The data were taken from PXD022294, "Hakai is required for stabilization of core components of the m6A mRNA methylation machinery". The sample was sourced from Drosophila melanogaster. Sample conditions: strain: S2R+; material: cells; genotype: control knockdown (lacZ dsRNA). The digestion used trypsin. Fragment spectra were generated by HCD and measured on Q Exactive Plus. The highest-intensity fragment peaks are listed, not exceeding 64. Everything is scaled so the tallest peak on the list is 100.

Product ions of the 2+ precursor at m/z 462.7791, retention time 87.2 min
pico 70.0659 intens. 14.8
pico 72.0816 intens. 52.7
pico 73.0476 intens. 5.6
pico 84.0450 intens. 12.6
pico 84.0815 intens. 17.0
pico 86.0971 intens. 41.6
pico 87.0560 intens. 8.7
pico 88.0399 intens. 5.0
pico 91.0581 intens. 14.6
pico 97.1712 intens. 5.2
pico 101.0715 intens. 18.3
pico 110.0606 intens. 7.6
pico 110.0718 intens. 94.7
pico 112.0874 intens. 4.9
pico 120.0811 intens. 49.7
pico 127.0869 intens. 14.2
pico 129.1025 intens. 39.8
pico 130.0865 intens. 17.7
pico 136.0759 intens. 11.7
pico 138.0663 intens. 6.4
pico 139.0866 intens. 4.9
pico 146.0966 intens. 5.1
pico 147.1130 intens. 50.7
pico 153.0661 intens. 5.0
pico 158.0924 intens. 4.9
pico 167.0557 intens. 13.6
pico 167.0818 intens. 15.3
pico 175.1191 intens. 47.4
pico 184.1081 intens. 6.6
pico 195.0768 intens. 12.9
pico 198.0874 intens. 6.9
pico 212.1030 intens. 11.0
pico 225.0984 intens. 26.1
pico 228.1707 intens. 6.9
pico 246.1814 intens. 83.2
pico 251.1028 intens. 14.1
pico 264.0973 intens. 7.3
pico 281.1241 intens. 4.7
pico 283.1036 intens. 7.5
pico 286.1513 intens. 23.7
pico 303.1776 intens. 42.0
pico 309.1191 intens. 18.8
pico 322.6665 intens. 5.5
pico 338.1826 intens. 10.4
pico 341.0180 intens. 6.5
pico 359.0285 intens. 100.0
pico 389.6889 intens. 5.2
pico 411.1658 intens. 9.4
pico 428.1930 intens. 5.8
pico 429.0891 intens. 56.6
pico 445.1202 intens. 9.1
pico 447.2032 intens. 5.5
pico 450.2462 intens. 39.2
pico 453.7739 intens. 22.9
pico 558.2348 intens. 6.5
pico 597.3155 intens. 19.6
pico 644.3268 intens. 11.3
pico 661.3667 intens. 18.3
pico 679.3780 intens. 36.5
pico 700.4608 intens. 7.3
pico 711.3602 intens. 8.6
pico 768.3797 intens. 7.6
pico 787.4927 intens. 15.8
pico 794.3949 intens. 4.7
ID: HSILLDVK, probability 99%
Elemental formula: C42H73N11O12
Mass error: -0.4 ppm
Intensity explained: 43%
Bond coverage: 5 of 7
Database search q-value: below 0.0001
Source protein: Nucleoporin Nup188 (Nup188, A0A0B4K859)
Organism: Drosophila melanogaster
Observed mass: 923.544 Da
Order taken from the database: L4-D6
Matched peaks: 72.0816 is imm V, 84.0815 is imm K-NH3, 86.0971 is imm L/I, 88.0399 is imm D, 110.0718 is imm H, 129.1025 is y1-H2O, 130.0865 is y1-NH3, 147.1130 is y1, 225.0984 is b2, 228.1707 is y2-H2O, 246.1814 is y2, 338.1826 is b3, 453.7739 is parent-H2O²⁺, 661.3667 is b6-H2O, 679.3780 is b6, 700.4608 is y6, 787.4927 is y7